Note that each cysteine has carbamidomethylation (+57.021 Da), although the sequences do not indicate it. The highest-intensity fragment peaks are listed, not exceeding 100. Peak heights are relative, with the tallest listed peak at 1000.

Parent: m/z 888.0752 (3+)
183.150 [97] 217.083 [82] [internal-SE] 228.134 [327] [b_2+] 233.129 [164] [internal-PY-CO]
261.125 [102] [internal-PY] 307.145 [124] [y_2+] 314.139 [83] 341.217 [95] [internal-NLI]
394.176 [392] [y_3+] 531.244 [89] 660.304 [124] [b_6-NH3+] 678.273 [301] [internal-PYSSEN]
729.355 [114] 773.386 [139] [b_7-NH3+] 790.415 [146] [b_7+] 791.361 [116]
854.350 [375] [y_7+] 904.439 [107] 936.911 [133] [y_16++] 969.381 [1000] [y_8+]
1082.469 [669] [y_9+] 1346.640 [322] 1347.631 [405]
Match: LNYGQTLPYSSENLIDSNCVSCK
Conf.: high
Other candidates: none in contention
Modifications: only the fixed ones
Molecular formula: C112H176N30O41S2
Monoisotopic mass: 2661.2051 Da
Cleavages seen: 7 of 22
From protein: Uncharacterized protein (THAPSDRAFT_4536, B8BZJ8)
Measured neutral mass: 2661.204 Da

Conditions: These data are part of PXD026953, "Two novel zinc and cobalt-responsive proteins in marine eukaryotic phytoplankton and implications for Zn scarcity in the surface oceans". Sample details: organism: Thalassiosira pseudonana; strain: CCMP1335; material: whole cells; treatment: cobalt added (no zinc); time: log phase; medium: EDTA-buffered trace metal seawater medium. Enzyme used for proteolysis: trypsin. Note that the instrument was Q Exactive.